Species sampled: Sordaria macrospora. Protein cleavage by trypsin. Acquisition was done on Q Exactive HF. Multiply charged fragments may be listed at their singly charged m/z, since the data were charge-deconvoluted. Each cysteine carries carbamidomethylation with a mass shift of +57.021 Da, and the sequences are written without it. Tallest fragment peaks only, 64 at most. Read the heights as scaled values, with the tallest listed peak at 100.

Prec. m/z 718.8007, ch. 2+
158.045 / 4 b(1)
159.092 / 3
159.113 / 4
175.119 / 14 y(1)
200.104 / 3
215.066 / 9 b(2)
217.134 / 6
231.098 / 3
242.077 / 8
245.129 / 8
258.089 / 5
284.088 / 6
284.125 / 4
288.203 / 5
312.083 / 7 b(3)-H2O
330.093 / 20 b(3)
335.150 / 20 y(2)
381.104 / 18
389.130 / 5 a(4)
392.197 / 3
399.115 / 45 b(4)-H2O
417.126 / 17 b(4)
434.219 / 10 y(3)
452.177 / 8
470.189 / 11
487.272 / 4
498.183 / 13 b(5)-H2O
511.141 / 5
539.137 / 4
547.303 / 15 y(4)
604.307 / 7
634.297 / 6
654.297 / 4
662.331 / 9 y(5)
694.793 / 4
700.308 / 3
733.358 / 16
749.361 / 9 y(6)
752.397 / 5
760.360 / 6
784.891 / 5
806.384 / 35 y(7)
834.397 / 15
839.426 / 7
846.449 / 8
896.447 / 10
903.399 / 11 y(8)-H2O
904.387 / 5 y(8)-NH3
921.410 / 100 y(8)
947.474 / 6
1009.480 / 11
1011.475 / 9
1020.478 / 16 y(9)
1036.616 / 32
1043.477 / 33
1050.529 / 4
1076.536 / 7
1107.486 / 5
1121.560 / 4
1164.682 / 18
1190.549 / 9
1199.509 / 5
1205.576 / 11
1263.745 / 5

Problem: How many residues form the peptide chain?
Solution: 13 residues in total.

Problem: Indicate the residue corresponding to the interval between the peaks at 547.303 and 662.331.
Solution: The gap comes to 115.028. The residue that fits is aspartate (D), residue mass 115.027.

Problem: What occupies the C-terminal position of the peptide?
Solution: Arginine (R).

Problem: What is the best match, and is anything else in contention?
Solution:
- [+27.9949]-EGDSVDGSDLVCR, probability 90%

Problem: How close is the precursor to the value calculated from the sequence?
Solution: m/z (calc) = 718.8015; error = -1.2 ppm.